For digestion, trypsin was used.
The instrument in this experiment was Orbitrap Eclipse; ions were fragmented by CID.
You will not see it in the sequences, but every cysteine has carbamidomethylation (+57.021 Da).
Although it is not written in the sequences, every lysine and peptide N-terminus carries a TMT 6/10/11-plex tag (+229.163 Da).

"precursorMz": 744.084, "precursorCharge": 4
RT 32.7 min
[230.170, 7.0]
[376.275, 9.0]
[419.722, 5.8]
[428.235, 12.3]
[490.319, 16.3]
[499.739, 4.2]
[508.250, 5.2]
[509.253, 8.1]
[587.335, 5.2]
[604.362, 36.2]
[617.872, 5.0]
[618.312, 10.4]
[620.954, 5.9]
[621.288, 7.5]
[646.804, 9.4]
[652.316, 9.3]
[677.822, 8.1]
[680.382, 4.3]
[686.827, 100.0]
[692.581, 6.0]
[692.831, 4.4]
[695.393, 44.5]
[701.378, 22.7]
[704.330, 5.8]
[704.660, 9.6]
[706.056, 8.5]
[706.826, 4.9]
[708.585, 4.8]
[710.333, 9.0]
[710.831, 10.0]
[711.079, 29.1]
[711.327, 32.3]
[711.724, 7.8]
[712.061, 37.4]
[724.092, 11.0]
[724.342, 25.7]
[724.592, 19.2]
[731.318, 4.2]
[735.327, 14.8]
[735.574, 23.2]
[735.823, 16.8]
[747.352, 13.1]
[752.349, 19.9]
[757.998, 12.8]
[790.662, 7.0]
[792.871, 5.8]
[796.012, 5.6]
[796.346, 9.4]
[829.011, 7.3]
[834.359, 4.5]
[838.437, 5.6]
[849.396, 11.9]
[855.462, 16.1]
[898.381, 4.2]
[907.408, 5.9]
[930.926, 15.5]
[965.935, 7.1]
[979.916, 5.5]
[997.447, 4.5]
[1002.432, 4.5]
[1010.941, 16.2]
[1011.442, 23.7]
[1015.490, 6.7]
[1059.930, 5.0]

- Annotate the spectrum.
  y1 +K	376.275
y2 +N	490.319
y3 +N	604.362
y5 +HN	855.462
y5²⁺	428.235
y6 +C	1015.490
y6²⁺	508.250
y8²⁺ +NY	646.804
y10²⁺ +PN	752.349
b3 +VCE	618.312
b4 +E	747.352
b6²⁺ +NR	509.253
b9²⁺ +GTQ	652.316
b13²⁺	898.381
b14²⁺ +Y	979.916
b15²⁺ +C	1059.930
b17³⁺ +HN	790.662
y3-NH3	587.335
y4-NH3	701.378
y5-NH3	838.437
y5-NH3²⁺	419.722
y6-NH3²⁺	499.739
b10-H3PO4²⁺	686.827
b13-H3PO4²⁺	849.396
b14-H3PO4²⁺	930.926
b15-H3PO4²⁺	1010.941
intact tag	230.170
b15-H3PO4²⁺ M+1	1011.442

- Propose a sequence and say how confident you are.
  1) VCEENRGTQS[Phospho]PNNYCHNNNK (prob. 98%)

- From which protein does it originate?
  Translation initiation factor eIF2B subunit beta (PF3D7_1250600, Q8I4S8), residues 361 to 380.

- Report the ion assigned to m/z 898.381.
  mz=898.381; ion=b13²⁺; description=the first 13 residues (VCEENRGTQSPNN), charge 2+